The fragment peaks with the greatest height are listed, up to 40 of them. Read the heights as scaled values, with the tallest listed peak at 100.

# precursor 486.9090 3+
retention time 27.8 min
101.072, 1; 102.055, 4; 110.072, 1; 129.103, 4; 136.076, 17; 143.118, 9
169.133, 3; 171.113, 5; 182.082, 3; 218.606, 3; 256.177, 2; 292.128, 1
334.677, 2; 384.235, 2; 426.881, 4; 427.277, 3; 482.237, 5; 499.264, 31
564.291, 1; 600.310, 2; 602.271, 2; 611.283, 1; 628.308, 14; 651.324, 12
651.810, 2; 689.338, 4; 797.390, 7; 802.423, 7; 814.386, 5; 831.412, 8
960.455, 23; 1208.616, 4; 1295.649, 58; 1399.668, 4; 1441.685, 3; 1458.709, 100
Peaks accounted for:
101.072 → immonium Q
102.055 → immonium E
136.076 → immonium Y
182.082 → y1
256.177 → b2
334.677 → y5^2
384.235 → b3
482.237 → b4-NH3
499.264 → b4
564.291 → y4-NH3
600.310 → a5
602.271 → y9^2
611.283 → b5-NH3
628.308 → b5
651.324 → y5-NH3
651.810 → y10^2
814.386 → y6-NH3
831.412 → y6
960.455 → y7
1458.709 → precursor
Best candidate: RVQDEYSRRSY
Est. probability: 99%
Mods: none | Share of listed intensity explained: 66% | Bonds covered: 7 of 10 | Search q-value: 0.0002 | From protein: Synaptic vesicle glycoprotein 2A (SV2A, Q7L0J3) | Protein's organism: Homo sapiens

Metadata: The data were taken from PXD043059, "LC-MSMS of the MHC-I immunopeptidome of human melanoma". The sample was prepared from Homo sapiens. Sample conditions: extract: MHC class I immunoprecipitated peptides. No enzymatic digestion preceded the measurement of these peptides. Instrument | orbitrap.